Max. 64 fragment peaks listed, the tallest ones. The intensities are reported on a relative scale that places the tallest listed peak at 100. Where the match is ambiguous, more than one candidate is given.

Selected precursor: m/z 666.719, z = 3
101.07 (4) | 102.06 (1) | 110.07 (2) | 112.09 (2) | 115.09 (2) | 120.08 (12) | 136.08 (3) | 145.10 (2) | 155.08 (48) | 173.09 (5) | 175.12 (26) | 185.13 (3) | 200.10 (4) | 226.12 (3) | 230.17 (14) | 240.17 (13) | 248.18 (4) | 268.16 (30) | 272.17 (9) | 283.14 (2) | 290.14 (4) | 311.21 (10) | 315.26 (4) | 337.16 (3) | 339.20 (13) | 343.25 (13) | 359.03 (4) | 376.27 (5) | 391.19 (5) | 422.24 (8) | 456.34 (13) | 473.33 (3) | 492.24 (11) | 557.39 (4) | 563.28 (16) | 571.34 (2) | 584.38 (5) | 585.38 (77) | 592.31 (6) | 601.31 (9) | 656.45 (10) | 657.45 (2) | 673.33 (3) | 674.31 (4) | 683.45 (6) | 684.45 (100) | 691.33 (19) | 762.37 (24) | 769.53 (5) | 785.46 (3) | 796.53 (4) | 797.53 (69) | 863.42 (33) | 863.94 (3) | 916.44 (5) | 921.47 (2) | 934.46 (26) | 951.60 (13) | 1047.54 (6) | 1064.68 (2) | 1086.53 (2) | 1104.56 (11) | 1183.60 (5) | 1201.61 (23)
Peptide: (tmt)-LIEVIPGLATAQATTDR
Posterior probability: 99%
Calculated mass: 1997.1360 Da
Backbone bonds with an ion: 16 of 16
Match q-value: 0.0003
Measured neutral mass: 1997.135 Da
Stretches of unproven order: none
Peak labels:
101.07 (4) (immonium Q) | 102.06 (1) (immonium E) | 110.07 (2) (none) | 112.09 (2) (immonium R-NH3) | 115.09 (2) (none) | 120.08 (12) (none) | 136.08 (3) (none) | 145.10 (2) (int. AT-CO) | 155.08 (48) (int. PG) | 173.09 (5) (int. AT) | 175.12 (26) (y(1)) | 185.13 (3) (int. LA) | 200.10 (4) (int. AQ) | 226.12 (3) (none) | 230.17 (14) (cleaved tag) | 240.17 (13) (none) | 248.18 (4) (none) | 268.16 (30) (int. IPG) | 272.17 (9) (none) | 283.14 (2) (none) | 290.14 (4) (y(2)) | 311.21 (10) (none) | 315.26 (4) (a(1)) | 337.16 (3) (y(6)-H2O²⁺) | 339.20 (13) (int. PGLA) | 343.25 (13) (b(1)) | 359.03 (4) (none) | 376.27 (5) (none) | 391.19 (5) (y(3)) | 422.24 (8) (none) | 456.34 (13) (b(2)) | 473.33 (3) (none) | 492.24 (11) (y(4)) | 557.39 (4) (a(3)) | 563.28 (16) (y(5)) | 571.34 (2) (none) | 584.38 (5) (none) | 585.38 (77) (b(3)) | 592.31 (6) (y(12)-H2O²⁺) | 601.31 (9) (y(12)²⁺) | 656.45 (10) (a(4)) | 657.45 (2) (none) | 673.33 (3) (y(6)-H2O) | 674.31 (4) (y(6)-NH3) | 683.45 (6) (none) | 684.45 (100) (b(4)) | 691.33 (19) (y(6)) | 762.37 (24) (y(7)) | 769.53 (5) (a(5)) | 785.46 (3) (none) | 796.53 (4) (none) | 797.53 (69) (b(5)) | 863.42 (33) (y(8)) | 863.94 (3) (none) | 916.44 (5) (y(9)-H2O) | 921.47 (2) (none) | 934.46 (26) (y(9)) | 951.60 (13) (b(7)) | 1047.54 (6) (y(10)) | 1064.68 (2) (b(8)) | 1086.53 (2) (none) | 1104.56 (11) (y(11)) | 1183.60 (5) (y(12)-H2O) | 1201.61 (23) (y(12))

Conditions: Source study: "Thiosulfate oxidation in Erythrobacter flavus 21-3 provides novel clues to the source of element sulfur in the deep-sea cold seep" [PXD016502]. Material from Qipengyuania flava was analysed. Experimental condition: strain: 21-3; genome: CP032228; material: cells; genotype: wild type; medium: 2216E marine broth in artificial seawater. The enzyme used for digestion was trypsin. Measured on Q Exactive Plus (HCD).